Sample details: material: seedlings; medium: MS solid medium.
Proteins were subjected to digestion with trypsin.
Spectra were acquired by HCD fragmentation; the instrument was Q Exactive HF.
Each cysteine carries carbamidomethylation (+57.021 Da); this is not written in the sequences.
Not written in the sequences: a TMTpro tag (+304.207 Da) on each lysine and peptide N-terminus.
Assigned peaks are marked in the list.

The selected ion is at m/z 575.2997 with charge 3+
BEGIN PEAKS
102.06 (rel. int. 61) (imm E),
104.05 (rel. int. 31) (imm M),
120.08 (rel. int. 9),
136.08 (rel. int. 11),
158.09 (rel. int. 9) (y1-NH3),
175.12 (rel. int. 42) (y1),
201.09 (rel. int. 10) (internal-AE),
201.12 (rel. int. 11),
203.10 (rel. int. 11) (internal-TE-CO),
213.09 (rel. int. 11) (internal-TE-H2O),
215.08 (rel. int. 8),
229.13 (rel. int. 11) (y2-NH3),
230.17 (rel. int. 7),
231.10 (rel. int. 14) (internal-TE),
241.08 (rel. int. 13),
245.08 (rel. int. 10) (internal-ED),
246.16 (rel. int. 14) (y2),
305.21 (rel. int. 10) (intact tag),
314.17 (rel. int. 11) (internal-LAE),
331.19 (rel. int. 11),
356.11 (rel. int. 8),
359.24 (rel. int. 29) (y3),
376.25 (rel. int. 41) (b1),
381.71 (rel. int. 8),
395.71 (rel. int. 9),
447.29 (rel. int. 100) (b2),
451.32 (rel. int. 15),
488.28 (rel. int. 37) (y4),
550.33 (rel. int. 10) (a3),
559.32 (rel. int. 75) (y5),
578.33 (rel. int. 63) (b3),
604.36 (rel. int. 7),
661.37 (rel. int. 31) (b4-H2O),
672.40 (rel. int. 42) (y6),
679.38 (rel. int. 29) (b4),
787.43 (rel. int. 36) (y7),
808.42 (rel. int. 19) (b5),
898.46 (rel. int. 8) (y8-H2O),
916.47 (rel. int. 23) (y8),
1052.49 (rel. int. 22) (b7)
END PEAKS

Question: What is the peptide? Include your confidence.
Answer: {"AAMTEEDLAELAR": "firm"}

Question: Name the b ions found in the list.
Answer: b1, b2, b3, b4, b5 and b7.